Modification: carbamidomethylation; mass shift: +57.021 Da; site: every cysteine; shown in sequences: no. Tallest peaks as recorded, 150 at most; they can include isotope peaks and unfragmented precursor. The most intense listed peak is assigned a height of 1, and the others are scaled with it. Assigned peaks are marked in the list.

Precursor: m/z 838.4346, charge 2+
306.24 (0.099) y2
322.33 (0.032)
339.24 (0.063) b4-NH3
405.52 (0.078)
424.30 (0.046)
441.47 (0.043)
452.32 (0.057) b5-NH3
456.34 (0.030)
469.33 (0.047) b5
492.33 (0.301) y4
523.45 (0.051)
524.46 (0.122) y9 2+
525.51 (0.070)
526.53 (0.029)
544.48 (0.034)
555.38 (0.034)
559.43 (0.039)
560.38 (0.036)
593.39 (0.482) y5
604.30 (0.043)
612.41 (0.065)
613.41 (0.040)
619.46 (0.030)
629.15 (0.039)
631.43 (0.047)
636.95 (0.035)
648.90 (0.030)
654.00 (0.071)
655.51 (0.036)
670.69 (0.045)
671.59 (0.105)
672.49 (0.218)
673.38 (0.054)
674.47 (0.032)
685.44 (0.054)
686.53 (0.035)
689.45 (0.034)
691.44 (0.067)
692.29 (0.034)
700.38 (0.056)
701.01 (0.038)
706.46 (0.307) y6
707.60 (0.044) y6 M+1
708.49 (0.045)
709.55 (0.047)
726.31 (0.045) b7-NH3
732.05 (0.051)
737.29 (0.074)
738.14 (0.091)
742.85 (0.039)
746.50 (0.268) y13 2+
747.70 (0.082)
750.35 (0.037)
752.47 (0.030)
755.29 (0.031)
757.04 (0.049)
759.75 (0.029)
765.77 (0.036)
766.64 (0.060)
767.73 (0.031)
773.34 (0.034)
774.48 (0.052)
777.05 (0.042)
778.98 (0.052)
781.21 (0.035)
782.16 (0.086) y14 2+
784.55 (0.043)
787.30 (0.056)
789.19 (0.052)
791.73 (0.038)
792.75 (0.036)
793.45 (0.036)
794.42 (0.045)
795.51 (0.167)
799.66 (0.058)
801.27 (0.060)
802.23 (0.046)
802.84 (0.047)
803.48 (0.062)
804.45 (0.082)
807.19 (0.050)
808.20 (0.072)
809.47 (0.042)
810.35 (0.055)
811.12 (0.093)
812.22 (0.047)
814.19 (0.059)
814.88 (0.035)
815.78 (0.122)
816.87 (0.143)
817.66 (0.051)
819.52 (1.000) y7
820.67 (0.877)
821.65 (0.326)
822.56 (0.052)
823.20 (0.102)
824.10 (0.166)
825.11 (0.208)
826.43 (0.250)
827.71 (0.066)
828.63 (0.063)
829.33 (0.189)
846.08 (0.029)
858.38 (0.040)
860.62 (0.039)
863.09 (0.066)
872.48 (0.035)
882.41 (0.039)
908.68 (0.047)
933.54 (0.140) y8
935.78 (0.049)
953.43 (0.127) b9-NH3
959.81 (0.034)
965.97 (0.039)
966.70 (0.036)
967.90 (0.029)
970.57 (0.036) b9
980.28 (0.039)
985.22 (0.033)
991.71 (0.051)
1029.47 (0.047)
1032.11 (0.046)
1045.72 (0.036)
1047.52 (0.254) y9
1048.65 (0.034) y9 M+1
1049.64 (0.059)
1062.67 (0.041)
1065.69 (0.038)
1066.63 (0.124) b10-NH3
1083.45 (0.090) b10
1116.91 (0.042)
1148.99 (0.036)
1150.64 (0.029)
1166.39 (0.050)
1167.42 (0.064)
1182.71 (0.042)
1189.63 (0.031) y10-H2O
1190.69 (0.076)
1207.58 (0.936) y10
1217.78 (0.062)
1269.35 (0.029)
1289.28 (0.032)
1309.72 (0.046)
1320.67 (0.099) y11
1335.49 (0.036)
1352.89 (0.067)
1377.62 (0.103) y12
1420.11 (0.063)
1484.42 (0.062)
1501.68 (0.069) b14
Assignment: LANGICNNLLTSVMR
Reliability: very strong, 99%
Competing matches: none found
Modifications: only the fixed ones
Molecular formula: C69H122N22O22S2
Calculated mass: 1674.8545 Da
Error: +0.1 ppm
Backbone bonds with an ion: 13 of 14
Taxon: Saccharomyces cerevisiae

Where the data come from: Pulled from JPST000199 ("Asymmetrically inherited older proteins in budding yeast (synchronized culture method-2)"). The material is from Saccharomyces cerevisiae. The sample: run type: fraction series; material: daughter cells; time: one synchronized cell cycle from virgin G1 cells; fraction: 23. The digestion used trypsin. Run on LTQ Orbitrap. MS2 resolution: low (0.5 m/z tolerance).